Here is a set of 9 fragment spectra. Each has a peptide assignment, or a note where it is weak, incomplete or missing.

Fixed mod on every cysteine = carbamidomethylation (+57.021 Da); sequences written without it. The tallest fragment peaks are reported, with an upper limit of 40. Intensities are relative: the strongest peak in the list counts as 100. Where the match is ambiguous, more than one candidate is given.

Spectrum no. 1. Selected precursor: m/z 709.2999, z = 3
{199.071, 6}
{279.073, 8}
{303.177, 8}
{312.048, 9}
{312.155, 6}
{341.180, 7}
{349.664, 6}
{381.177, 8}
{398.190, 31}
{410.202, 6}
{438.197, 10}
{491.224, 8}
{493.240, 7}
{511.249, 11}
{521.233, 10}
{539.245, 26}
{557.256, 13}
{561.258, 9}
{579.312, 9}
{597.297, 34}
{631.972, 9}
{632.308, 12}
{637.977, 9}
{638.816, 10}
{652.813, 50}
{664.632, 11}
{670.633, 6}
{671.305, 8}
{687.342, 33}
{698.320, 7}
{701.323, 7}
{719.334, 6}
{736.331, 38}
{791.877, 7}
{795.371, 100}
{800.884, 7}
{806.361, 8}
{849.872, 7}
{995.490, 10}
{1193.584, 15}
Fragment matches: 303.18 [y2]; 561.26 [y4]; 698.32 [y5]; 349.66 [y5++]; 795.37 [y6]; 398.19 [y6++]; 995.49 [y8]; 1193.58 [y10]; 597.30 [y10++]; 736.33 [y12++]; 638.82 [y11-H3PO4++]; 687.34 [y12-H3PO4++]; 806.36 [y14-H3PO4++]; 849.87 [y15-H3PO4++]; 199.07 [b2-H2O]; 312.16 [b3-H2O]; 557.26 [b6-H3PO4]; 279.07 [int. T[+79.9663]P]
Best candidate: ESISGT[+79.9663]PT[+79.9663]PTSIPHEEQR - leaning, 75%; or ESIS[+79.9663]GTPT[+79.9663]PTSIPHEEQR - doubtful, 20%

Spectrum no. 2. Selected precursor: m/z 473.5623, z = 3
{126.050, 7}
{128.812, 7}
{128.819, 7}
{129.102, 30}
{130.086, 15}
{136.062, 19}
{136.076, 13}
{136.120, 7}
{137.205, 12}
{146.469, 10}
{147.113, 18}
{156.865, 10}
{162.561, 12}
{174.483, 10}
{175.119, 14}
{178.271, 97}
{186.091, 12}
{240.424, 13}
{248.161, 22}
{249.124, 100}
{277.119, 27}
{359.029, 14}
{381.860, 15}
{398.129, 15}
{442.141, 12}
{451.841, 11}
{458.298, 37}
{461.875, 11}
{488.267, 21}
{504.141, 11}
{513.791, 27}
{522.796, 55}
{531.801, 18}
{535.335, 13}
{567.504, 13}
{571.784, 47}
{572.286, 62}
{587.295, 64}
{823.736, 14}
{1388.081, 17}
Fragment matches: 147.11 [y1]; 248.16 [y2]; 458.30 [y4]; 571.78 [y9++]; 277.12 [b2]; 129.10 [y1-H2O]; 130.09 [y1-NH3]; 522.80 [y9-H3PO4++]; 249.12 [a2]; 442.14 [int. YT[+79.9663]P]; 136.08 [imm Y]; 572.29 [y9++ isotope]
Best candidate: FEPSRYT[+79.9663]PLTK - leaning, 75%; or FEPS[+79.9663]RYTPLTK - doubtful, 25%

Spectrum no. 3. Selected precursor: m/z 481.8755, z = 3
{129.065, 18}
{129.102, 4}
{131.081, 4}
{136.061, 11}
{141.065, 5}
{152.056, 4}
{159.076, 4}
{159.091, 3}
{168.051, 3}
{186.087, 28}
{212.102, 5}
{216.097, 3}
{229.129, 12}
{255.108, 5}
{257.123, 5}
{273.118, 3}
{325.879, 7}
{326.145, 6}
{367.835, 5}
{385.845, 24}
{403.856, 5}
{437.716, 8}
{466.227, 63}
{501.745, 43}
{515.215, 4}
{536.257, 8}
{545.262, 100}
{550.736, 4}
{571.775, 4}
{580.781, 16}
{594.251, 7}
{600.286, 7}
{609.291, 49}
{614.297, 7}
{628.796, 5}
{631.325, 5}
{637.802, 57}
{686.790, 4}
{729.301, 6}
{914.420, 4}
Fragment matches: 729.30 [y6]; 515.22 [y9++]; 550.74 [y10++]; 594.25 [y11++]; 686.79 [y14++]; 129.07 [b2]; 186.09 [b3]; 257.12 [b4]; 631.33 [y6-H3PO4]; 437.72 [y8-H3PO4++]; 466.23 [y9-H3PO4++]; 501.75 [y10-H3PO4++]; 545.26 [y11-H3PO4++]; 580.78 [y12-H3PO4++]; 609.29 [y13-H3PO4++]; 637.80 [y14-H3PO4++]; 326.15 [b5-H2O]; 229.13 [a4]; 131.08 [int. AS-CO]; 141.07 [int. AS-H2O]; 159.08 [int. AS]; 216.10 [int. GAS]; 273.12 [int. GGAS]; 159.09 [imm W]
Best candidate: AGGASAGGWGSSRS[+79.9663]R - tentative, 45%; or AGGASAGGWGSS[+79.9663]RSR - doubtful, 30%; or AGGASAGGWGS[+79.9663]SRSR - doubtful, 20%

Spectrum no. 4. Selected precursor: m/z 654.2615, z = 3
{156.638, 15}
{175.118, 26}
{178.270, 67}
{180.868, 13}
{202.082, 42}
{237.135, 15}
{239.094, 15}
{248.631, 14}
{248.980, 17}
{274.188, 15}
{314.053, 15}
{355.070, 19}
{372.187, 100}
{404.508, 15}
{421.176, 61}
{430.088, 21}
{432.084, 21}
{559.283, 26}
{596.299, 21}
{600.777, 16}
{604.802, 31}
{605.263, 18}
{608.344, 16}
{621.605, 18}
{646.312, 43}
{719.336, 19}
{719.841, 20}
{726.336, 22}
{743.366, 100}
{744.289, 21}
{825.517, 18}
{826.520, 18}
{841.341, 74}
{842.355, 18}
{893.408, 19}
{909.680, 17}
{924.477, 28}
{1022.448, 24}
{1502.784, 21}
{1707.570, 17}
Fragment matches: nothing assigned
Best candidate: not identified

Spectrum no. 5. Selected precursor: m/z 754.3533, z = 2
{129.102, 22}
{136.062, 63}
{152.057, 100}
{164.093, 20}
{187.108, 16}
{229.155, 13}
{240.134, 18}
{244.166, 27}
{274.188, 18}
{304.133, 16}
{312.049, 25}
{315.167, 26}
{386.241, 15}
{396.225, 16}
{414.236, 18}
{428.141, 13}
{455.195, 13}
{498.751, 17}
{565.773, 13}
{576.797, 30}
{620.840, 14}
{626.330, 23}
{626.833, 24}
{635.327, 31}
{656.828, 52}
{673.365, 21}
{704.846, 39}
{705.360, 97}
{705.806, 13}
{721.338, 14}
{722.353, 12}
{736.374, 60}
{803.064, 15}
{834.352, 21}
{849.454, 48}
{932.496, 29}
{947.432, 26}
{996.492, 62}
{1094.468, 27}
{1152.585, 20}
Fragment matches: 244.17 [y2]; 834.35 [y7]; 947.43 [y8]; 1094.47 [y9]; 315.17 [b4]; 414.24 [b5]; 129.10 [y1-H2O]; 635.33 [y6-H3PO4]; 736.37 [y7-H3PO4]; 849.45 [y8-H3PO4]; 996.49 [y9-H3PO4]; 498.75 [y9-H3PO4++]; 1152.59 [y11-H3PO4]; 576.80 [y11-H3PO4++]; 626.33 [y12-H3PO4++]; 240.13 [b3-H2O]; 396.23 [b5-H2O]; 386.24 [a5]; 705.36 [parent-H3PO4++]; 722.35 [parent-CH4SO++]; 187.11 [int. SV]; 304.13 [int. GVM[+15.9949]]; 626.83 [y12-H3PO4++ isotope]
Best candidate: ASVGVM[+15.9949]ITAS[+79.9663]HNPK - confident, 98%

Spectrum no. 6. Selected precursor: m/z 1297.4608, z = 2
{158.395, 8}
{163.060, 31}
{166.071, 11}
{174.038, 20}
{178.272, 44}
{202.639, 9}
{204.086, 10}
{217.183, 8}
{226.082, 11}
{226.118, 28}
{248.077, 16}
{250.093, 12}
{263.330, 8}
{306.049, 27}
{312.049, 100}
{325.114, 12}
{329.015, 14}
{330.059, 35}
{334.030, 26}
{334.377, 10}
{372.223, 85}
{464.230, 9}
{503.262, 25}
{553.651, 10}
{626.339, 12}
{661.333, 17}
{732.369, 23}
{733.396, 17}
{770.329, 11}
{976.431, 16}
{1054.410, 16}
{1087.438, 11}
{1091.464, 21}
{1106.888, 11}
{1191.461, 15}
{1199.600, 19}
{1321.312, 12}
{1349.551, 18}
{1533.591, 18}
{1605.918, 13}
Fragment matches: nothing assigned
Best candidate: not identified

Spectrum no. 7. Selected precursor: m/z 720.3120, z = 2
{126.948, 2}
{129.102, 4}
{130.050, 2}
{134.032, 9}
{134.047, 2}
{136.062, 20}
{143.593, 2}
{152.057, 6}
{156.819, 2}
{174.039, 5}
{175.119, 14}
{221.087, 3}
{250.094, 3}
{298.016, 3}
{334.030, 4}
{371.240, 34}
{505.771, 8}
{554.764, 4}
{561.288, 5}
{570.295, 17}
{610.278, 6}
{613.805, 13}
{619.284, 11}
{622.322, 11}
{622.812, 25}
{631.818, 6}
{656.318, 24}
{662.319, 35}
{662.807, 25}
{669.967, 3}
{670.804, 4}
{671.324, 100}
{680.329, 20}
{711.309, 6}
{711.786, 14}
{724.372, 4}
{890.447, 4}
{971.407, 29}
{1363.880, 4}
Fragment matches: nothing assigned
Best candidate: no confident match

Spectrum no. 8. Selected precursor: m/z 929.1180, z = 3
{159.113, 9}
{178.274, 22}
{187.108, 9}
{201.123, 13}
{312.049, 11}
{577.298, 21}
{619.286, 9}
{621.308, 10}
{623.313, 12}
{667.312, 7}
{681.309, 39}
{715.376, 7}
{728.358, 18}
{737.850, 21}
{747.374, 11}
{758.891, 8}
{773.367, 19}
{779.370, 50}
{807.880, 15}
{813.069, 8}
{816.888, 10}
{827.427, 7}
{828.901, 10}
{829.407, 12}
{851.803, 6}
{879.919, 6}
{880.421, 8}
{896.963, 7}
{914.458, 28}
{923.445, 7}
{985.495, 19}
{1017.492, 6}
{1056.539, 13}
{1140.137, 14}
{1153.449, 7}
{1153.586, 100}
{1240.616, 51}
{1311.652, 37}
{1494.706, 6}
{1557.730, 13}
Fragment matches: nothing assigned
Best candidate: unidentified

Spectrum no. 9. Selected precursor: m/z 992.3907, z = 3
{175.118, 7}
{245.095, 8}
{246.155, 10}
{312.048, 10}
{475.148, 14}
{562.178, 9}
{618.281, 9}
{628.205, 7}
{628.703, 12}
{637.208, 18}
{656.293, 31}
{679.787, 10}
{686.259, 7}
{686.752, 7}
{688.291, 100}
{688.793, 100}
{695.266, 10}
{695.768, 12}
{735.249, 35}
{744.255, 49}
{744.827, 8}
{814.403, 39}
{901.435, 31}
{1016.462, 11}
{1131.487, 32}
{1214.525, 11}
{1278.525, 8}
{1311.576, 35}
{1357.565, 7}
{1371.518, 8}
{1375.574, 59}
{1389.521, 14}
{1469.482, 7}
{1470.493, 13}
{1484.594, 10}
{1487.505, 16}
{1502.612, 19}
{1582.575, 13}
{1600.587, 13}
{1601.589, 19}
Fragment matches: nothing assigned
Best candidate: unknown

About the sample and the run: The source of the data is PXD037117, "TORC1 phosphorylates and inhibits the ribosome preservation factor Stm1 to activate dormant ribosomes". The study's record names Saccharomyces cerevisiae and Homo sapiens. Instrument = Orbitrap Fusion Lumos.